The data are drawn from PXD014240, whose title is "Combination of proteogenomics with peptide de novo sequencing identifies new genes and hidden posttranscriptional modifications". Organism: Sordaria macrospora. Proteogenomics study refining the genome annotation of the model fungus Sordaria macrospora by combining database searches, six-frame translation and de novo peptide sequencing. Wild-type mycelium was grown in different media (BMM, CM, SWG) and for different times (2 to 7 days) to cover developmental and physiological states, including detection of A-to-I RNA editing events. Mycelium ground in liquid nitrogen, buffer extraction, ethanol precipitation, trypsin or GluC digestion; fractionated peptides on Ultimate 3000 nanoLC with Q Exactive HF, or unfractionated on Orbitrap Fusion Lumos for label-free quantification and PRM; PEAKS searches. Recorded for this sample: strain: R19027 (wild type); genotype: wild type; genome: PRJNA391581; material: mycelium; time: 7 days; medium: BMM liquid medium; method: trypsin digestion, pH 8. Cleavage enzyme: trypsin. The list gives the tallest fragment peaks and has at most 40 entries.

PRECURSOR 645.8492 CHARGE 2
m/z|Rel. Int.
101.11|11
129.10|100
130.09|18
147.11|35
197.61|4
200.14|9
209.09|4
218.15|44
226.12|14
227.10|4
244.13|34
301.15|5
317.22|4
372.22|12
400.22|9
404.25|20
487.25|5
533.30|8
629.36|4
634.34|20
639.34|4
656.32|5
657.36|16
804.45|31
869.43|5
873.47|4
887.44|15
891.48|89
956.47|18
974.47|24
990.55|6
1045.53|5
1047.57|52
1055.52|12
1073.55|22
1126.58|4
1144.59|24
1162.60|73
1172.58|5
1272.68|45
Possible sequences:
1. KDGVSGITESVAK | very strong
Modifications: none; Formula: C54H95N15O21; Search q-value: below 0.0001; Observed mass: 1289.684 Da; Order not fixed by the main ion series: G6-I7
Ion assignments:
- 147.11: y1
- 218.15: y2
- 317.22: y3
- 404.25: y4
- 533.30: y5
- 634.34: y6
- 804.45: y8
- 891.48: y9
- 990.55: y10
- 1047.57: y11
- 1162.60: y12
- 244.13: b2
- 301.15: b3
- 400.22: b4
- 487.25: b5
- 657.36: b7
- 887.44: b9
- 974.47: b10
- 1073.55: b11
- 1144.59: b12
- 129.10: y1-H2O
- 130.09: y1-NH3
- 200.14: y2-H2O
- 873.47: y9-H2O
- 226.12: b2-H2O
- 227.10: b2-NH3
- 639.34: b7-H2O
- 869.43: b9-H2O
- 956.47: b10-H2O
- 1055.52: b11-H2O
- 1126.58: b12-H2O
- 101.11: a1
- 372.22: a4